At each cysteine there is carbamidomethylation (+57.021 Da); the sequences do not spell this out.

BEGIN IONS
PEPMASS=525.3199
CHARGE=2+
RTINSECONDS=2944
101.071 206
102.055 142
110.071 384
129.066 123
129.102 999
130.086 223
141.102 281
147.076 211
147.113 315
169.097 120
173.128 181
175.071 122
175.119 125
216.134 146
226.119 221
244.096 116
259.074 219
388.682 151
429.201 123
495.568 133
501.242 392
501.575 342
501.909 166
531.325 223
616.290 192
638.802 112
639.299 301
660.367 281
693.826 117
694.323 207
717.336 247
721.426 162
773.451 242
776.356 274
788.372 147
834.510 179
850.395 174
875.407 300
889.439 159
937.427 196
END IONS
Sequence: SKLALYINK (prob. 90%)
Chemical formula: C49H84N12O13
Mass error: -2.7 ppm
Explained intensity: 23%
Cleavages seen: 3 of 8
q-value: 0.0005
Observed mass: 1048.625 Da
Order not fixed by the main ion series: S1-K2, A4-N8
Ions assigned:
mz,ion
147.113,y1
721.426,y6
834.510,y7
216.134,b2
129.102,y1-H2O
130.086,y1-NH3

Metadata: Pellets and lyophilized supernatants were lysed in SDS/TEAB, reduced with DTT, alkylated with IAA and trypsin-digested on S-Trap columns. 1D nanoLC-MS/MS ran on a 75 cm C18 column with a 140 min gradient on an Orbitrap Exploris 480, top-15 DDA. The peptides result from digestion with trypsin. Precursors were fragmented using HCD; instrument: Orbitrap Exploris 480.